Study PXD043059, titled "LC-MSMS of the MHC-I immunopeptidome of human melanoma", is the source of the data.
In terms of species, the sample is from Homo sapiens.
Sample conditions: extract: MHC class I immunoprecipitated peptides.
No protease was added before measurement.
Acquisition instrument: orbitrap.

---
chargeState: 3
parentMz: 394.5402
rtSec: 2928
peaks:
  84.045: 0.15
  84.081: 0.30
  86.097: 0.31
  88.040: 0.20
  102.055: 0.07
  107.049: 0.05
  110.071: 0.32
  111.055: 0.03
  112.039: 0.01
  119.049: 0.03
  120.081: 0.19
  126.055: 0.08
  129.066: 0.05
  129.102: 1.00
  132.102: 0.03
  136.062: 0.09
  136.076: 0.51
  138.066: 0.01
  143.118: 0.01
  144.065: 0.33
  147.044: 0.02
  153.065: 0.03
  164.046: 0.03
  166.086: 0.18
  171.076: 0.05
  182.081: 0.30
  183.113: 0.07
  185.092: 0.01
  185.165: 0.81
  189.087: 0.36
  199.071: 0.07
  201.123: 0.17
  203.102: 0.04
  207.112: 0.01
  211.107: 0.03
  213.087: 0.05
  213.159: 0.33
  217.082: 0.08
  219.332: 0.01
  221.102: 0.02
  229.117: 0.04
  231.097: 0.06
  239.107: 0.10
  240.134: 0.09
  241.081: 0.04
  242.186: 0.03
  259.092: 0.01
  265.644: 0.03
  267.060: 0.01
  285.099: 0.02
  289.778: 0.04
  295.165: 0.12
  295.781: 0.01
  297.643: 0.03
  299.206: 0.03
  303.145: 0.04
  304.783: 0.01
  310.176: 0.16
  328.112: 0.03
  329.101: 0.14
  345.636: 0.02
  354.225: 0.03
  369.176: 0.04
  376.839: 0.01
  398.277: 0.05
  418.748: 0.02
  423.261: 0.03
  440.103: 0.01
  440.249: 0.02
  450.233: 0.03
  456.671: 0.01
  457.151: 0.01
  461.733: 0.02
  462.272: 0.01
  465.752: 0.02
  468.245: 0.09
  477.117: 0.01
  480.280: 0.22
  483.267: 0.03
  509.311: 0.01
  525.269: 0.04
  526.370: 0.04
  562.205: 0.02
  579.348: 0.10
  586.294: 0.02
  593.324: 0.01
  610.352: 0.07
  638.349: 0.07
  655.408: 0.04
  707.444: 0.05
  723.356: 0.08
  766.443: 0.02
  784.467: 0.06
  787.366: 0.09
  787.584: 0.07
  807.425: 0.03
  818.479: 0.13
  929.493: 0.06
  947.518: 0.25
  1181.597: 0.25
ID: DTEEKVGLKY
Assignment confidence: high, 99%
Alternatives: n/a
Modified residues: none; Formula: C52H84N12O19; Calculated mass: 1180.5976 Da; Mass error: +1.0 ppm; Matched intensity: 39%; Bonds covered: 8 of 9; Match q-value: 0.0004; From protein: Formin-1 (FMN1, Q68DA7); Location: 708-717; Species: Homo sapiens; Neutral mass: 1180.599 Da
Peak assignments: 182.081 y1; 310.176 y2; 423.261 y3; 480.280 y4; 579.348 y5; 707.444 y6; 354.225 y6 2+; 418.748 y7 2+; 483.267 y8 2+; 217.082 b2; 462.272 y4-H2O; 818.479 y7-H2O; 947.518 y8-H2O; 199.071 b2-H2O; 328.112 b3-H2O; 457.151 b4-H2O; 88.040 a1; 189.087 a2; 1181.597 precursor; 299.206 int(GLK); 398.277 int(KVGL); 84.045 imm. E-H2O; 84.081 imm. K-NH3; 86.097 imm. L/I; 102.055 imm. E; 136.076 imm. Y